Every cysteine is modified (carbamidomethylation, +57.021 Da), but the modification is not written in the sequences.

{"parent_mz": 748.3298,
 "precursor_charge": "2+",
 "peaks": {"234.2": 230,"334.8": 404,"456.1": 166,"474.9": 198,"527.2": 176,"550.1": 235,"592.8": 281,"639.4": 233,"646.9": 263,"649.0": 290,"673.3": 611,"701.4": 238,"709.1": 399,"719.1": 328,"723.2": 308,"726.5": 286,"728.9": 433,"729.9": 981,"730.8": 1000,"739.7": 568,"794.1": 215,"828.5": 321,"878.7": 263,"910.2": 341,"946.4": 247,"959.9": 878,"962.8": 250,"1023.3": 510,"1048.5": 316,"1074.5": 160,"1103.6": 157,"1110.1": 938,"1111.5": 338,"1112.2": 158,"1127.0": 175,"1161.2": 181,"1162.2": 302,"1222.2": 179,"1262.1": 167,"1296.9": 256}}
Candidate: SINASNDEDQSTSK, probability 0.99
Formula: C57H94N18O29
Precursor error: +1.1 ppm
Share of listed intensity explained: 22%
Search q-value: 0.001
Taxon: Ceratopteris richardii
Peak assignments: 234.2 [y2] | 334.8 [y3] | 456.1 [b5-NH3] | 550.1 [y5] | 794.1 [y7] | 1023.3 [y9] | 1110.1 [y10] | 1161.2 [b11] | 1262.1 [b12]

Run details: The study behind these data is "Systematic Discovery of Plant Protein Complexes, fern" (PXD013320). Species sampled: Ceratopteris richardii. Peptides were generated by digestion with trypsin. Source instrument: Orbitrap Fusion. Fragment tolerance: 0.5 m/z.